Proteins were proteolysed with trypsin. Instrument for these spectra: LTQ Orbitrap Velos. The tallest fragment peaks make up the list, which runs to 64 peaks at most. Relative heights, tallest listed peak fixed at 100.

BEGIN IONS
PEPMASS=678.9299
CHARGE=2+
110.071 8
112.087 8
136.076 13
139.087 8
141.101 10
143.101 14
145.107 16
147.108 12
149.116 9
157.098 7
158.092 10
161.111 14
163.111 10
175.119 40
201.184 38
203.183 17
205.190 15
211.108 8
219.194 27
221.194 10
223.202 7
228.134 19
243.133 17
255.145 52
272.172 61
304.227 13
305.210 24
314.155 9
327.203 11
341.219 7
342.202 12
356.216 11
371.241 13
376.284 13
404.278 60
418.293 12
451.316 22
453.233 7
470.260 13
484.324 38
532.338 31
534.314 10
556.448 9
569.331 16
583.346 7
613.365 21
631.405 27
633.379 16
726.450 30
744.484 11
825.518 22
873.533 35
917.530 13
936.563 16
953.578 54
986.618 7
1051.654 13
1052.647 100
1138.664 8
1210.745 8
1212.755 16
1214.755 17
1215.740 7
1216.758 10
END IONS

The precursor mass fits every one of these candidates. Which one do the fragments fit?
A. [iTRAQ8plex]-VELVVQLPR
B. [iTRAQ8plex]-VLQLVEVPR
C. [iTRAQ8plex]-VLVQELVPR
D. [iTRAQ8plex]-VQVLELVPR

It's D: [iTRAQ8plex]-VQVLELVPR. Matches among the b and y ions: 4 for A, 6 for B, 10 for C and 14 for D.

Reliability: 99%
Explained peaks:
| m/z | ion |
|---|---|
| 112.087 | immonium R-NH3 |
| 158.092 | y1-NH3 |
| 175.119 | y1 |
| 228.134 | QV internal |
| 243.133 | LE internal |
| 255.145 | y2-NH3 |
| 272.172 | y2 |
| 305.210 | tag ion |
| 341.219 | QVL internal |
| 342.202 | VLE internal |
| 356.216 | LEL internal |
| 371.241 | y3 |
| 376.284 | a1 |
| 404.278 | b1 |
| 470.260 | QVLE internal |
| 484.324 | y4 |
| 532.338 | b2 |
| 613.365 | y5 |
| 631.405 | b3 |
| 726.450 | y6 |
| 744.484 | b4 |
| 825.518 | y7 |
| 873.533 | b5 |
| 953.578 | y8 |
| 986.618 | b6 |